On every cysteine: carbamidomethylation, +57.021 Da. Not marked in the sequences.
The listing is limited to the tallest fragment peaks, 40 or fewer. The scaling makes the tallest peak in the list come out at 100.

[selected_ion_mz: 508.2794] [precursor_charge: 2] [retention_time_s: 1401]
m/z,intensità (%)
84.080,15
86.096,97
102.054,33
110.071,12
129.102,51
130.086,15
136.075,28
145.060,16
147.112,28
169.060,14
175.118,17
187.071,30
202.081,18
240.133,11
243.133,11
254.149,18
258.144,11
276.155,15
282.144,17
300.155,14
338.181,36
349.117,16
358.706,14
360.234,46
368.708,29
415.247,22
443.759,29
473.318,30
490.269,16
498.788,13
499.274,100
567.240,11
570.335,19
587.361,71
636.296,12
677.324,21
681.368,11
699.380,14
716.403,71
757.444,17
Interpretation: EGLENLGRK [very strong]
PTMs: none
Calculated monoisotopic mass: 1014.5458 Da
Precursor mass error: -1.5 ppm
Explained intensity: 69%
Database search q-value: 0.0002
Fragment matches: 147.112 y1 +K, 360.234 y3 +GR, 473.318 y4 +L, 587.361 y5 +N, 716.403 y6 +E, 358.706 y6²⁺, 415.247 y7²⁺ +L, 443.759 y8²⁺ +G, 187.071 b2 +EG, 300.155 b3 +L, 129.102 y1-H2O, 130.086 y1-NH3, 570.335 y5-NH3, 699.380 y6-NH3, 169.060 b2-H2O, 282.144 b3-H2O, 102.054 a1, 499.274 precursor-H2O²⁺, 243.133 internal-LE, 84.080 imm. K-NH3, 86.096 imm. L/I

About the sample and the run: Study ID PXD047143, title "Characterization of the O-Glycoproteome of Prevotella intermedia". Species of origin: Prevotella intermedia ATCC 25611 = DSM 20706. Experimental condition: strain: ATCC 25611. Protease used: trypsin. Which instrument? Orbitrap Fusion Lumos.